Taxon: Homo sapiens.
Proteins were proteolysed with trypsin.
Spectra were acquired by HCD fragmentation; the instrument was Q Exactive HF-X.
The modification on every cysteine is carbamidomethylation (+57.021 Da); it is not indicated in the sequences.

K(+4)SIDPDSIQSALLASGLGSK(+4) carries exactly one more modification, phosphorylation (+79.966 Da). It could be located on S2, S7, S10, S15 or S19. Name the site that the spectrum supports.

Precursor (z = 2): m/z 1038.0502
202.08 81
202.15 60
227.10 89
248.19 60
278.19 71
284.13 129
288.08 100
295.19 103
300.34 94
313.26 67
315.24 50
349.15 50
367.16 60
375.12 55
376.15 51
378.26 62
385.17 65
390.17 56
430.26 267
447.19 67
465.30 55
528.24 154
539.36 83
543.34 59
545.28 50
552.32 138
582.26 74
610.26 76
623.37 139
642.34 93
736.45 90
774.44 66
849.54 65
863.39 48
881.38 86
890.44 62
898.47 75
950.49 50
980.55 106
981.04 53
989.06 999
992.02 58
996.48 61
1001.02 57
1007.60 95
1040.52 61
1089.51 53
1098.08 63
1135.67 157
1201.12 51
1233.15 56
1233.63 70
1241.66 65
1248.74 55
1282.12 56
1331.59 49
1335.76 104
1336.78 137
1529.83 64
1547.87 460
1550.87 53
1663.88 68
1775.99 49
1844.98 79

The peptide is K(+4)S(ph)IDPDSIQSALLASGLGSK(+4), with the modification on S2. Supporting ion data: b4 at 528.24, y14 at 1335.76 and y16 at 1547.87. Fit: S2, not S7. Ion(s) b4 at 528.24, y12 at 1135.67 and y16 at 1547.87: match for S2, no match for S10. Looking at b4 at 528.24, y12 at 1135.67 and y16 at 1547.87, the match is with S2, not with S15.

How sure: confident, 99%
Ions assigned:
295.19	y3
465.30	y5
552.32	y6
623.37	y7
736.45	y8
849.54	y9
1007.60	y11
1135.67	y12
1248.74	y13
1335.76	y14
1547.87	y16
774.44	y16++
1775.99	y18
528.24	b4
1529.83	y16-H2O
1844.98	y19-H3PO4
202.15	b2-H3PO4
315.24	b3-H3PO4
430.26	b4-H3PO4
642.34	b6-H3PO4
1241.66	b12-H3PO4
989.06	precursor-H3PO4++